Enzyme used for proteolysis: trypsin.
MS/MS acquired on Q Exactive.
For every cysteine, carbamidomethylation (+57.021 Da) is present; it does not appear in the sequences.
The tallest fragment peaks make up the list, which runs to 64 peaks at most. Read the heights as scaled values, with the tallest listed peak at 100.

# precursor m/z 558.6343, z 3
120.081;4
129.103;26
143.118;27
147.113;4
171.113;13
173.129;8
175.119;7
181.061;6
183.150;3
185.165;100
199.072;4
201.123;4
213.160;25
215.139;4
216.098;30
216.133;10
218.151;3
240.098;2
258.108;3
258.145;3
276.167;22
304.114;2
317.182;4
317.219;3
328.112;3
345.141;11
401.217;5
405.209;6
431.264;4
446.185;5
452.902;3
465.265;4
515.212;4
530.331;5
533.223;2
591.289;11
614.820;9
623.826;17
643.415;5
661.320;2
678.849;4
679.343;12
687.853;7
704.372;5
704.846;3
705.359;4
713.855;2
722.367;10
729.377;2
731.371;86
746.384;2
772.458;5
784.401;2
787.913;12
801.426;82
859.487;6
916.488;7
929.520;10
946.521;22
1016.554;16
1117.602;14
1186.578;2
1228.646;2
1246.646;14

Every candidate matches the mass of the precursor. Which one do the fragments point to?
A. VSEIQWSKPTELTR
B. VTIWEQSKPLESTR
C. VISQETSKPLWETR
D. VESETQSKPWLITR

Candidate C, VISQETSKPLWETR. Match counts for b and y ions: 4 for A, 4 for B, 17 for C and 3 for D.

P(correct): 0.99
Interpreted peaks:
mz,ion
185.17,a2
731.37,y12²⁺
801.43,y6
216.10,int. SQ
213.16,b2
276.17,y2
623.83,y10²⁺
1016.55,y8
1246.65,y10
1117.60,y9
679.34,y11-NH3²⁺
787.91,y13²⁺
591.29,y4
345.14,int. SQE
929.52,y7
216.13,int. SK
722.37,y12-H2O²⁺
614.82,y10-H2O²⁺
173.13,int. IS-CO
687.85,y11²⁺
175.12,y1
405.21,y3
401.22,y6²⁺
704.37,y5
446.19,int. SQET
678.85,y11-H2O²⁺
465.27,y7²⁺
317.18,int. TSK
201.12,int. IS
258.11,int. QE
784.40,y6-NH3
240.10,int. QE-H2O